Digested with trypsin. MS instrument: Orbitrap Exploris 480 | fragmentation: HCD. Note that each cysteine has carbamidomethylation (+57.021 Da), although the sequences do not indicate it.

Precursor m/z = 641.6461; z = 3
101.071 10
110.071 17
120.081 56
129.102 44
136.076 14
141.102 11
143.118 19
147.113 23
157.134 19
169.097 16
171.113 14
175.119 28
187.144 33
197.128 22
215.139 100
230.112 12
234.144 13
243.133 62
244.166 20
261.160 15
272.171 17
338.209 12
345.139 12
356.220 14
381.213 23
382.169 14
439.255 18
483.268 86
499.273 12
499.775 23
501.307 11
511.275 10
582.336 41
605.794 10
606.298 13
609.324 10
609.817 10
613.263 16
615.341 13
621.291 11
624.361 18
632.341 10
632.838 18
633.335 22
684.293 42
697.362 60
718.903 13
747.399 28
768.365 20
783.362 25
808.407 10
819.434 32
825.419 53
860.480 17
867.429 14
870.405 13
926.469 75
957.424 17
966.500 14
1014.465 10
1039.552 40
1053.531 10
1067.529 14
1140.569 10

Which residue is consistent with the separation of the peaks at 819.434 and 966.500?
The gap amounts to 147.066; the matching residue is phenylalanine (F) at residue mass 147.068.

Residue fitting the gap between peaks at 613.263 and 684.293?
The spacing of 71.030 matches alanine (A), whose residue mass is 71.037.

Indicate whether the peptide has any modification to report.
Yes (cyclisation to pyroglutamate on the N-terminus).

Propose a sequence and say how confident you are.
(-17.03)-QSREEAVSSFGFNPEKK (confidence 0.99)

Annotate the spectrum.
  101.071 imm Q
  120.081 imm F
  129.102 y(1)-H2O
  147.113 y(1)
  501.307 y(4)
  613.263 b(5)
  615.341 y(5)
  684.293 b(6)
  783.362 b(7)
  819.434 y(7)
  870.405 b(8)
  957.424 b(9)
  966.500 y(8)
  1053.531 y(9)
  1140.569 y(10)
Probable co-eluting peptide: APVM(+15.99)VFSGTNSR (2+, m/z 641.32): b(2) 169.097, y(1) 175.119, y(6) 621.291, y(7) 768.365, y(8) 867.429, y(9) 1014.465